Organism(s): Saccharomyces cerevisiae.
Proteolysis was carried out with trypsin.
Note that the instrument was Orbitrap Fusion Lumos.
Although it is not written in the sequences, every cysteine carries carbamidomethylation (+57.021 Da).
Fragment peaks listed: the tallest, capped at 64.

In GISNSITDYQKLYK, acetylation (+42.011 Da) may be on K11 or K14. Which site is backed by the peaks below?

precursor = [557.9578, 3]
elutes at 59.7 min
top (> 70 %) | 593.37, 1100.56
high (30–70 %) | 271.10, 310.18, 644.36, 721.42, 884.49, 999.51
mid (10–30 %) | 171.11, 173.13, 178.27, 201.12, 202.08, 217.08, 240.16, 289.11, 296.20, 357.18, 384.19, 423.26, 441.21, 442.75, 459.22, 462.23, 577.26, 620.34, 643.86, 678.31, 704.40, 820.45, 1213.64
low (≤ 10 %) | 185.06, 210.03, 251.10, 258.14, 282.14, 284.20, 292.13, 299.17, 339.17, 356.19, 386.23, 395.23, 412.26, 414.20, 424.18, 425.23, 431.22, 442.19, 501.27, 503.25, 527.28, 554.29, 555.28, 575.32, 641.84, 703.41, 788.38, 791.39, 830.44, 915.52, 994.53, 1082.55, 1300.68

The modified residue is K11: GISNSITDYQK[Acetyl]LYK. The assignment to K11 agrees with y2+ at 310.18 and y3+ at 423.26, while the assignment to K14 does not.

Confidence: highly likely
Fragment matches:
b2+	171.11
internal IS-CO	173.13
internal IS	201.12
internal SN	202.08
internal TD	217.08
b3+	258.14
internal SNS-H2O	271.10
internal K[Acetyl]L	284.20
internal SNS	289.11
internal YQ	292.13
internal QK[Acetyl]	299.17
y2+	310.18
internal QK[Acetyl]L	412.26
y3+	423.26
a5+	431.22
b5-H2O+	441.21
b5-NH3+	442.19
y6++	442.75
b5+	459.22
internal YQK[Acetyl]	462.23
b6-H2O+	554.29
b6-NH3+	555.28
internal YQK[Acetyl]L	575.32
internal DYQK[Acetyl]	577.26
y4+	593.37
y10-H2O++	641.84
y5-NH3+	704.40
y5+	721.42
b8+	788.38
y6+	884.49
y7+	999.51
y8-H2O+	1082.55
y8+	1100.56
y9+	1213.64
y10+	1300.68